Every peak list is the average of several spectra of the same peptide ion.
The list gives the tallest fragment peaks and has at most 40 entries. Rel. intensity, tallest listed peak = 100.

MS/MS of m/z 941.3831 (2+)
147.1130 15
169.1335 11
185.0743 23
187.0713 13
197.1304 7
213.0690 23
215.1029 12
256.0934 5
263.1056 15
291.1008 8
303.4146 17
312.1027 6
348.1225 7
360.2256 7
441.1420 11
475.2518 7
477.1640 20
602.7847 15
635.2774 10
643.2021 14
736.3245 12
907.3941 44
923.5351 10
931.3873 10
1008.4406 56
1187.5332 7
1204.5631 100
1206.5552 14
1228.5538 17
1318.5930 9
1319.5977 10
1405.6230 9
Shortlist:
1. GM[+15.9949]GES[+86.0004]NPVTGNTC[+57.0215]DNVK: firm
Molecular formula: C72H116N22O33S2 | Backbone bonds with an ion: 9 of 16 | Species: Escherichia coli
Marked peaks: 147.11 [y1+], 169.13 [internal PV-CO], 187.07 [internal GE], 197.13 [internal PV], 360.23 [y3+], 475.25 [y4+], 602.78 [y11++], 635.28 [y5+], 736.32 [y6+], 907.39 [y8+], 1008.44 [y9+], 1187.53 [y11-NH3+], 1204.56 [y11+], 1318.59 [y12+], 1319.60 [y12+ isotope]

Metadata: The sample derives from Escherichia coli. Dissociation method: HCD.